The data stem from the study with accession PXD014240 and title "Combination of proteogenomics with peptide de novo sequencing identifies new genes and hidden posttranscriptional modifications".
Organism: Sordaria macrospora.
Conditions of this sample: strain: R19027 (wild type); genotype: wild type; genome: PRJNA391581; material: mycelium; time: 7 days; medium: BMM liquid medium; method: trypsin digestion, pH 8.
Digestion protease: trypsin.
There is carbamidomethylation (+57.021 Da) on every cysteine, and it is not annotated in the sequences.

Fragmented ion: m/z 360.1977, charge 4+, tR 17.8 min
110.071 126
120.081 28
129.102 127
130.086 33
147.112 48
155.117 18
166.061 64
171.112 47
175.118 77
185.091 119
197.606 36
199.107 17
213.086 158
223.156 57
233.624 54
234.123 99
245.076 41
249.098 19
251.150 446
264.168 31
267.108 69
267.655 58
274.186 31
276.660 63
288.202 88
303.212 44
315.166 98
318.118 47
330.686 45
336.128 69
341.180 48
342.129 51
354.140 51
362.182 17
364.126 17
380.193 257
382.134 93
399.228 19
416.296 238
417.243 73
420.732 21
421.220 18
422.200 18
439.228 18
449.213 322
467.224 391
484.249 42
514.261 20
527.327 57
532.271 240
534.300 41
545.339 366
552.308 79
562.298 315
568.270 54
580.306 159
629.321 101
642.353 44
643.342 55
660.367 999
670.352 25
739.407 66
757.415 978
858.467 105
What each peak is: 147.112 y1 +K | 303.212 y2 +R | 416.296 y3 +I | 545.339 y4 +E | 660.367 y5 +D | 330.686 y5 2+ | 757.415 y6 +P | 858.467 y7 +T | 251.150 b2 +LH | 380.193 b3 +E | 467.224 b4 +S | 580.306 b5 +I | 341.180 b6 2+ +T | 129.102 y1-H2O | 130.086 y1-NH3 | 527.327 y4-H2O | 264.168 y4-H2O 2+ | 642.353 y5-H2O | 643.342 y5-NH3 | 739.407 y6-H2O | 420.732 y7-H2O 2+ | 421.220 y7-NH3 2+ | 362.182 b3-H2O | 449.213 b4-H2O | 562.298 b5-H2O | 223.156 a2 | 439.228 a4 | 171.112 internal-TP-CO | 185.091 internal-PD-CO | 199.107 internal-TP | 213.086 internal-PD | 245.076 internal-DE | 249.098 internal-HE-H2O | 267.108 internal-HE | 336.128 internal-HES-H2O | 342.129 internal-PDE | 354.140 internal-HES | 514.261 internal-DEIR | 110.071 imm. H
Interpretation: LHESITPDEIRK
Conf.: 99%
Other possibilities: none close
Modified residues: none; Molecular formula: C62H104N18O21; Theoretical neutral mass: 1436.7623 Da; Mass error: -0.4 ppm; Bonds covered: 10 of 11; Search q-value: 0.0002; From protein: dihydroorotase (SMACR_05564, A0A8S8ZXF4); Organism: Sordaria macrospora; Neutral mass: 1436.762 Da; Peptide ends: one end was not made by the enzyme